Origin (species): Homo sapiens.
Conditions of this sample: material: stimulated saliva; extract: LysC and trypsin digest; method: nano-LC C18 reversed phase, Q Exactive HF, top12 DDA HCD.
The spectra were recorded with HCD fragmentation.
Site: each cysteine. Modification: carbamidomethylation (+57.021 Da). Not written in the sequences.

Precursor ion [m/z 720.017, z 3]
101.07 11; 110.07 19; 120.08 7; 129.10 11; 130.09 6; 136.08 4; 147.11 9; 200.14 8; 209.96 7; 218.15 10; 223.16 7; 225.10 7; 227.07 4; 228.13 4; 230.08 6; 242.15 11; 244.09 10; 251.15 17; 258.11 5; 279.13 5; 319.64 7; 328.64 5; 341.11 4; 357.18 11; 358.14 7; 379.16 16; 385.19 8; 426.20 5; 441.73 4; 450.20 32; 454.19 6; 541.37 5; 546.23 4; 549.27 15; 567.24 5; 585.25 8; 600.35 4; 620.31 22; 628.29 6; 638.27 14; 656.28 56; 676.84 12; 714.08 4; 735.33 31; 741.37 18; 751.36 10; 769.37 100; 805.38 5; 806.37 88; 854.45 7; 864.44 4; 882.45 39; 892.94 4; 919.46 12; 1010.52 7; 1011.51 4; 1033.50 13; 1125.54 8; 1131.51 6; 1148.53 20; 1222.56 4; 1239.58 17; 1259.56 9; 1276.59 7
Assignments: 147.11: y1, 218.15: y2, 805.38: y8, 1033.50: y10, 1148.53: y11, 1276.59: y12, 251.15: b2, 585.25: b5, 656.28: b6, 328.64: b6++, 769.37: b7, 385.19: b7++, 882.45: b8, 441.73: b8++, 1010.52: b9, 1125.54: b10, 129.10: y1-H2O, 130.09: y1-NH3, 200.14: y2-H2O, 1131.51: y11-NH3, 1259.56: y12-NH3, 567.24: b5-H2O, 638.27: b6-H2O, 319.64: b6-H2O++, 751.36: b7-H2O, 864.44: b8-H2O, 1222.56: b11-H2O, 223.16: a2, 628.29: a6, 741.37: a7, 854.45: a8, 242.15: int. LQ, 244.09: int. QD, 258.11: int. ADA, 357.18: int. LQD, 101.07: Imm-Q, 110.07: Imm-H
Interpretation: HLSCSALLQDN(deam)IADAVACAK (almost certain, 99%)
Modified residues: deamidation on N11 | Elemental formula: C89H148N26O32S2 | Calculated monoisotopic mass: 2157.0194 Da | Taxon: Homo sapiens | Neutral mass: 2157.029 Da